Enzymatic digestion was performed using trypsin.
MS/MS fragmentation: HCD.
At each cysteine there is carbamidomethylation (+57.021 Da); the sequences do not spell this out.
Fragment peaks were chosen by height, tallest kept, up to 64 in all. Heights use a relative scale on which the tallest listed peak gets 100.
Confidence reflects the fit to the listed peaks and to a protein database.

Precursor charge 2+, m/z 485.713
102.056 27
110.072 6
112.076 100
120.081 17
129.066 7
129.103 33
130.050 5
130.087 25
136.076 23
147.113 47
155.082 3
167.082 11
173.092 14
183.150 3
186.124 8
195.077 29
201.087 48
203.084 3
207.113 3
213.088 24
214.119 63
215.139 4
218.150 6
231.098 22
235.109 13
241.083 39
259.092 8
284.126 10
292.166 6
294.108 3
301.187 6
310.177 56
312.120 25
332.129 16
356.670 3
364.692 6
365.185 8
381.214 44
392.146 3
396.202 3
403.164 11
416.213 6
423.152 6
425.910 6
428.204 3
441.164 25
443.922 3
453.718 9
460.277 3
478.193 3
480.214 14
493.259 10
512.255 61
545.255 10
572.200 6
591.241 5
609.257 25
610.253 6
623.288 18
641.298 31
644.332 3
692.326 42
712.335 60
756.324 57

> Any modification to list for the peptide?
No modification to report.

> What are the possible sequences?
EEAEMAYK, probability 99%

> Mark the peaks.
- 102.056: a1
- 129.103: y1-H2O
- 130.087: y1-NH3
- 136.076: Y immonium
- 147.113: y1
- 173.092: internal-EA-CO
- 201.087: internal-EA
- 203.084: internal-MA
- 207.113: internal-AY-CO
- 231.098: a2
- 235.109: internal-AY
- 241.083: b2-H2O
- 259.092: b2
- 292.166: y2-H2O
- 310.177: y2
- 312.120: b3-H2O
- 332.129: internal-AEM
- 356.670: y6(2+)
- 381.214: y3
- 403.164: internal-AEMA
- 441.164: b4-H2O
- 512.255: y4
- 572.200: b5-H2O
- 623.288: y5-H2O
- 641.298: y5
- 712.335: y6

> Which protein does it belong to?
Polymeric immunoglobulin receptor (PIGR, P01833), residues 737 to 744.

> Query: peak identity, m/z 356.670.
Peak at m/z 356.670, assigned y6(2+): the last 6 residues (AEMAYK), charge 2+.